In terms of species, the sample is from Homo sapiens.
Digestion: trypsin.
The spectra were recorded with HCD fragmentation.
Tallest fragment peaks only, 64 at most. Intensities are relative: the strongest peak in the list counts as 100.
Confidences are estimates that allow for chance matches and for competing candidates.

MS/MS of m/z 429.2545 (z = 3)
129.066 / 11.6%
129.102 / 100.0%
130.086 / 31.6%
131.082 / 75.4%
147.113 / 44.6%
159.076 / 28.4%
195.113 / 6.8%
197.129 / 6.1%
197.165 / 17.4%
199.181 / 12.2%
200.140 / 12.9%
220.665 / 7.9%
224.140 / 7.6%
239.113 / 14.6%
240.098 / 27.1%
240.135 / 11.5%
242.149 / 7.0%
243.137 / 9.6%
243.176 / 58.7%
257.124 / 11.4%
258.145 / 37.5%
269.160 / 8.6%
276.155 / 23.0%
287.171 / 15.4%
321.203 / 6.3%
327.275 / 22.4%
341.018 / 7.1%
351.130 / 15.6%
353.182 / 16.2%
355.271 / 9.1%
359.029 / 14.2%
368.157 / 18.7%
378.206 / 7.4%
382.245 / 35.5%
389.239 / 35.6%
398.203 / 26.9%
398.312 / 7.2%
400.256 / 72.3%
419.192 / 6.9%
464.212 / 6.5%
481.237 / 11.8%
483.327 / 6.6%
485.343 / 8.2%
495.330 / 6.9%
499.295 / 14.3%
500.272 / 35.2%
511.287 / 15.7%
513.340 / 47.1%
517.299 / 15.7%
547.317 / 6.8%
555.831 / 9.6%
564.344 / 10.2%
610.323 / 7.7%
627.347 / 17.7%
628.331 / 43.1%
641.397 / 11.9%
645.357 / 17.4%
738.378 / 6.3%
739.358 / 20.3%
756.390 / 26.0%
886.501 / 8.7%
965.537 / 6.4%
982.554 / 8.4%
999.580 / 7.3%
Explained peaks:
ion	m/z
y1-H2O	129.102
a2	131.082
b4	400.256
b5	513.340
y1	147.113
y5-NH3	628.331
y2-H2O	258.145
y3	389.239
b4-H2O	382.245
y4-NH3	500.272
y1-NH3	130.086
b2	159.076
y6-NH3	756.390
y2	276.155
y5-H2O	627.347
y5	645.357
y4	517.299
b3	287.171
internal AK	200.140
b6	641.397
internal QQ	257.124
y9^2	564.344
y9-NH3^2	555.831
internal KLI	355.271
y7	886.501
b3-H2O	269.160
y8-NH3	982.554
a5	485.343
y6-H2O^2	378.206
y8	999.580
internal IQ	242.149
b5-H2O	495.330
internal KLIQ	483.327
b6^2	321.203
Candidate: SAKLIQQQLEK
Posterior probability: 0.99
Competing matches: none
Modifications: none; Mass error: +1.2 ppm; Protein: Signal recognition particle receptor subunit beta (SRPRB, Q9Y5M8); Position in protein: 189-199; Species: Homo sapiens